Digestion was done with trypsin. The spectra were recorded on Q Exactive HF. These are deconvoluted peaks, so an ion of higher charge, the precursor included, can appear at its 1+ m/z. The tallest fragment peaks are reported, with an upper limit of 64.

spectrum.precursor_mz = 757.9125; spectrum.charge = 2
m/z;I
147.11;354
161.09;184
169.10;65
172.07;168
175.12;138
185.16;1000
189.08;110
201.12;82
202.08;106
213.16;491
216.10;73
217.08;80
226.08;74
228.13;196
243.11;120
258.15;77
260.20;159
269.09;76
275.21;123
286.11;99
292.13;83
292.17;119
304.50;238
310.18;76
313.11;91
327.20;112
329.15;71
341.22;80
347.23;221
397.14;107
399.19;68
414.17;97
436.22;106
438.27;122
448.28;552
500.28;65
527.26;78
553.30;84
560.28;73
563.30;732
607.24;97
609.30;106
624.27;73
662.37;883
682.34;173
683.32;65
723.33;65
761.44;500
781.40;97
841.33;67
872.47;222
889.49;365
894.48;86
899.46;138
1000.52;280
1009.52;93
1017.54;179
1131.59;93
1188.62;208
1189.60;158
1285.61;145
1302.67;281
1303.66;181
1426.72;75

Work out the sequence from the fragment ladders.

Neutral precursor mass: 1513.810 Da, from m/z 757.9125 at charge 2+.

Reading the y ions from the C-terminus, with water plus a proton (19.018) as the start:
y1 147.11: +128.09 = K
y2 260.20: +113.09 = L/I
y3 347.23: +87.03 = S
y4 448.28: +101.05 = T
y5 563.30: +115.02 = D
y6 662.37: +99.07 = V
y7 761.44: +99.07 = V
y8 889.49: +128.05 = Q
y9 1017.54: +128.05 = Q
y10 1131.59: +114.05 = N
y11 1188.62: +57.03 = G
y12 1302.67: +114.05 = N
What remains between the final y ion and the whole peptide (MH+)? 212.15 = a gap that may be L/I + V (this step gives no order)

b ladder (N-terminus first), start = proton (1.007):
b2 213.16: +212.15 = a gap that may be L/I + V (this step gives no order)
b3 327.20: +114.04 = N

Partial sequence: [gap 212.15]NGNQQVVDTSLK. Any L could be I.

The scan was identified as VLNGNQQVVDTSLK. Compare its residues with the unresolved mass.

Gap 212.15 -> VL (212.152)
The peptide's calculated mass is 1513.810 Da.

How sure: 99%
Fragment annotation:
y1	147.11
internal-TS-CO	161.09
internal-NG	172.07
a2	185.16
internal-TS	189.08
internal-SL	201.12
b2	213.16
internal-DT	217.08
internal-LN	228.13
internal-NQ	243.11
y2	260.20
b3-NH3	310.18
b3	327.20
y3	347.23
internal-NGNQ	414.17
y4	448.28
y9-H2O++	500.28
y5	563.30
b6-NH3	609.30
y6	662.37
y7	761.44
y8-NH3	872.47
y8	889.49
y9-NH3	1000.52
y9	1017.54
y10	1131.59
y11	1188.62
y12	1302.67